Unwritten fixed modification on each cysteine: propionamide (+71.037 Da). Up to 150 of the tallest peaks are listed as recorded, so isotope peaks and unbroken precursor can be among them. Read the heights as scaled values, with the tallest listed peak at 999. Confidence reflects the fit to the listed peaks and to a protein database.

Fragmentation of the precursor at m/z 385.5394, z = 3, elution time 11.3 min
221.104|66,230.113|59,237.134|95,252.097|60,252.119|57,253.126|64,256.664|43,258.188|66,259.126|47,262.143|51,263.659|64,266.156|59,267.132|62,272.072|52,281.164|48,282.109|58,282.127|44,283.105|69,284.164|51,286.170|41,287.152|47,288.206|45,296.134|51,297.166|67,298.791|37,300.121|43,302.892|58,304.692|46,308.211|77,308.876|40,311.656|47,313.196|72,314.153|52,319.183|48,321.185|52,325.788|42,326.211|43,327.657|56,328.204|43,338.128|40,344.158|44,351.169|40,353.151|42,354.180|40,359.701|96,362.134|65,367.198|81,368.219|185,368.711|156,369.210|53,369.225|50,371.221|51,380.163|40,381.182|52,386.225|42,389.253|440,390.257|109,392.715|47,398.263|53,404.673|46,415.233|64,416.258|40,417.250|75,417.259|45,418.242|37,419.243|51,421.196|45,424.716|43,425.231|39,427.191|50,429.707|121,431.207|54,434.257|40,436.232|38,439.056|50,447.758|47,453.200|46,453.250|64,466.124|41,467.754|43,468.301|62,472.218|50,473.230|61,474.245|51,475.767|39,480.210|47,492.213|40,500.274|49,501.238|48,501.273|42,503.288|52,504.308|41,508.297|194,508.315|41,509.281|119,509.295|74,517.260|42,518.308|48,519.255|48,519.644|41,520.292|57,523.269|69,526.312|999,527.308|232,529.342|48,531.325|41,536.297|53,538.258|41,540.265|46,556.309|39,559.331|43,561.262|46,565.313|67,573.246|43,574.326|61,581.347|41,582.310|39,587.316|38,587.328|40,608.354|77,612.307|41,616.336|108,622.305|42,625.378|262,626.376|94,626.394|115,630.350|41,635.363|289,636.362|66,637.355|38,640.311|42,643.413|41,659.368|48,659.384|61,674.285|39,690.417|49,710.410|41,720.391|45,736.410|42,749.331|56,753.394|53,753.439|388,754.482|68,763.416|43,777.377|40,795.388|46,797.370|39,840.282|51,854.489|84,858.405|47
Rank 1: DANTQVHTLR (99%)
Mods: none | Formula: C47H79N17O17 | Calculated monoisotopic mass: 1153.5840 Da | Intensity explained: 35% | Taxon: Homo sapiens
Annotation:
y4	526.312
y3	389.253
y6	753.439
y5	625.378
y4-18	508.297
y6-18^2+	368.219
y6-17^2+	368.711
y4-17	509.281
y3 13C	390.257
y5 13C	626.376
y7	854.489
y5-17	608.354
y4-18 13C	509.295
y5^2+	313.196
b3-18	283.105
y4^2+	263.659
y9^2+	520.292
b7-17	749.331
y6-17^2+ 13C	369.210
y2	288.206
NTQ internal	344.158
y6-17	736.410
y8-18^2+	475.767

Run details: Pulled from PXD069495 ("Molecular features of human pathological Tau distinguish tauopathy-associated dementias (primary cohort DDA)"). Sample origin: Homo sapiens. Recorded for this sample: material: cerebral cortex; clinical group: Alzheimer disease; extract: sarkosyl-insoluble fraction. Proteolytic enzyme: trypsin. Acquisition was done on timsTOF Pro.